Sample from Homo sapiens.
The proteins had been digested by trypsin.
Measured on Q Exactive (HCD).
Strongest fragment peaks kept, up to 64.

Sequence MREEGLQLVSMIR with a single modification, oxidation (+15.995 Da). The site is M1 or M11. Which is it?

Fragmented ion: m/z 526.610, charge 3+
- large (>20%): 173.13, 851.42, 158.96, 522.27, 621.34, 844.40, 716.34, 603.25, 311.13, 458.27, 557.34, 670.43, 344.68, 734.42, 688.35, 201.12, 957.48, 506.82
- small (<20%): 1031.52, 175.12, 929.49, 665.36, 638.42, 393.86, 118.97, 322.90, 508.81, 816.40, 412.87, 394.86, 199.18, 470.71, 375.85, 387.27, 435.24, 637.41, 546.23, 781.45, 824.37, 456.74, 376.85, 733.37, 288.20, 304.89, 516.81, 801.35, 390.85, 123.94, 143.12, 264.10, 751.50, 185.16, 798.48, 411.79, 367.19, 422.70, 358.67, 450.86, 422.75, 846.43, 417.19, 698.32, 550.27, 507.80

Looking at y4 at 522.27, y5 at 621.34 and b7 at 844.40, the match is with M11, not with M1. The residue carrying it is M11: MREEGLQLVSM[Oxidation]IR.

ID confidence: very high, 99%
Assigned peaks:
522.27	y4
621.34	y5
844.40	b7
716.34	b6
603.25	b5
458.27	y4-CH4SO
557.34	y5-CH4SO
670.43	y6-CH4SO
734.42	y6
688.35	a6
957.48	b8
175.12	y1
929.49	a8
816.40	a7
435.24	y3
546.23	b4
288.20	y2
798.48	y7-CH4SO
422.70	b7^2
358.67	b6^2
422.75	y7-H2O^2
417.19	b3
507.80	y9-H2O^2